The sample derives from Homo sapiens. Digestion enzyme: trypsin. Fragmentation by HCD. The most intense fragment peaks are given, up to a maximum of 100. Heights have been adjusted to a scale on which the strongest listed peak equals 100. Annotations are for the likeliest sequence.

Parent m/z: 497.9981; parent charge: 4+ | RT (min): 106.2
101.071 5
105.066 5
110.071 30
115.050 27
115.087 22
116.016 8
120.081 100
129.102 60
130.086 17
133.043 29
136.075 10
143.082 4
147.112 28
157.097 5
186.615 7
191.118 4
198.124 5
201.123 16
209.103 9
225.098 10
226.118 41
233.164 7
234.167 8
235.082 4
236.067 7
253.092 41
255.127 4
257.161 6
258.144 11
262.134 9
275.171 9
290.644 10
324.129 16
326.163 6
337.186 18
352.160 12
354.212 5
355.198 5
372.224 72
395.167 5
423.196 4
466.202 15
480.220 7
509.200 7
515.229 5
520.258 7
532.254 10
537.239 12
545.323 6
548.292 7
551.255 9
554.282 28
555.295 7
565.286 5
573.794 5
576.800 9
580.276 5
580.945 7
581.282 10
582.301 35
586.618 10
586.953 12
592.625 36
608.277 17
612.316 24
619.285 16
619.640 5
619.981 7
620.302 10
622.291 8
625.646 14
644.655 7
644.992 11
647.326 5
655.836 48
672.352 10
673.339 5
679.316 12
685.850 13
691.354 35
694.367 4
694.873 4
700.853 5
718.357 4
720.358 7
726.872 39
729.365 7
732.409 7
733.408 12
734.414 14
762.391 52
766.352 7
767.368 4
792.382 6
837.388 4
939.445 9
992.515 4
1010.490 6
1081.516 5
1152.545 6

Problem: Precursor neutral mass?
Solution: Result 1987.963 Da; calc: (m/z − 1.00728) × 4.

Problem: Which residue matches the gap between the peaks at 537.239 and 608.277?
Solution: A residue mass of 71.037, that of alanine (A), matches the observed gap of 71.038.

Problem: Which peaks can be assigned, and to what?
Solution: 147.112 -> y1, 275.171 -> y2, 372.224 -> y3, 186.615 -> y3 2+, 532.254 -> y4, 619.285 -> y5, 766.352 -> y6, 837.388 -> y7, 582.301 -> y10 2+, 655.836 -> y11 2+, 691.354 -> y12 2+, 726.872 -> y13 2+, 762.391 -> y14 2+, 554.282 -> y15 3+, 592.625 -> y16 3+, 625.646 -> y17 3+, 644.655 -> y18 3+, 115.050 -> b2, 466.202 -> b5, 537.239 -> b6, 608.277 -> b7, 679.316 -> b8, 520.258 -> b11 2+, 576.800 -> b12 2+, 612.316 -> b13 2+, 685.850 -> b14 2+, 729.365 -> b15 2+, 129.102 -> y1-H2O, 130.086 -> y1-NH3, 257.161 -> y2-H2O, 258.144 -> y2-NH3, 354.212 -> y3-H2O, 355.198 -> y3-NH3, 515.229 -> y4-NH3, 573.794 -> y10-NH3 2+, 647.326 -> y11-NH3 2+, 718.357 -> y13-NH3 2+, 720.358 -> b15-H2O 2+, 115.087 -> int(AA-CO), 143.082 -> int(AA), 157.097 -> int(GV), 198.124 -> int(PQ-CO), 209.103 -> int(HA), 225.098 -> int(DH-CO), 226.118 -> int(PQ), 253.092 -> int(DH), 324.129 -> int(DHA), 352.160 -> int(VDH), 395.167 -> int(DHAA), 423.196 -> int(VDHA), 101.071 -> imm(Q), 110.071 -> imm(H), 120.081 -> imm(F), 133.043 -> imm(C(cam)), 644.992 -> y18 3+ 13C

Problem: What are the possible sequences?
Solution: GGVDHAAAFGRIAFSC[+57.0215]PQK
ID confidence: near certain
Other candidates: none in contention

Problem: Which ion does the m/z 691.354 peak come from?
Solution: That peak, m/z 691.354, is y12 2+: the last 12 residues (AFGRIAFSCPQK), charge 2+.

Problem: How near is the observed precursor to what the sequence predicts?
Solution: m/z calculated: 497.9994. Resulting error: -2.7 ppm.

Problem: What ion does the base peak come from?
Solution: The annotation at m/z 120.081 is imm(F), which stands for the immonium ion of phenylalanine.

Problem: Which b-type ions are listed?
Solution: b2, b5, b6, b7, b8, b11, b12, b13, b14 and b15.